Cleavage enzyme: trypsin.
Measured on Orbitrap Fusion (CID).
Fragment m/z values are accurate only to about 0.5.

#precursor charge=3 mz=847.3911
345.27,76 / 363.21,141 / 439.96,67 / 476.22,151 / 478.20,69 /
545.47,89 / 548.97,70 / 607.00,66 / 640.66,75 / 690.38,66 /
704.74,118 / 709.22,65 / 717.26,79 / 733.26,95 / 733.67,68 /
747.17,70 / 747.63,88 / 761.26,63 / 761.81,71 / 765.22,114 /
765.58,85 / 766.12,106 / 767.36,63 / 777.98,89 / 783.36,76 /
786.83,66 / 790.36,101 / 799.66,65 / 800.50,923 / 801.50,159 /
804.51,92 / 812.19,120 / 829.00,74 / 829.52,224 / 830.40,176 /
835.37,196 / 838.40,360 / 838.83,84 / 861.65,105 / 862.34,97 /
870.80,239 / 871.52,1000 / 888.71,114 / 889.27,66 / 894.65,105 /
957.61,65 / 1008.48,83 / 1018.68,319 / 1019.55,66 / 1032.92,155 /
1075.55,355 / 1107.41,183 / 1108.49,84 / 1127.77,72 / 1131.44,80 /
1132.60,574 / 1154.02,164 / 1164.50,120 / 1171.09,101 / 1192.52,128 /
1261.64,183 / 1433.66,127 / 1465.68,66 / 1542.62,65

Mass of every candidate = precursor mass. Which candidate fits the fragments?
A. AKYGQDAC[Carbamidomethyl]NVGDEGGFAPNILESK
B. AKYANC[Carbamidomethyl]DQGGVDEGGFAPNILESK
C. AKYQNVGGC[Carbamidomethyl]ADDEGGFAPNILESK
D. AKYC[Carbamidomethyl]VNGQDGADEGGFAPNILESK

A (AKYGQDAC[Carbamidomethyl]NVGDEGGFAPNILESK). Matches among the b and y ions: 25 for A, 21 for B, 21 for C and 19 for D.

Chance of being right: 0.99
Fragment matches: y8 at 871.52, y7 at 800.50, y11 at 1132.60, y10 at 1075.55, y9 at 1018.68, b17 2+ at 870.80, b16 2+ at 835.37, b10 at 1107.41, y12 at 1261.64, b22 2+ at 1154.02, y7 iso1 at 801.50, b20 2+ at 1032.92, y4 at 476.22, y3 or b3 at 363.21, y14 at 1433.66, b11 at 1164.50, b13 2+ at 704.74, y22 2+ at 1171.09, b17-NH3 2+ or b17-H2O 2+ at 862.34, b14 2+ at 733.26, b10 iso1 at 1108.49, b9 at 1008.48, y7-NH3 at 783.36, b15 2+ at 761.81, y9 iso1 at 1019.55, b14 at 1465.68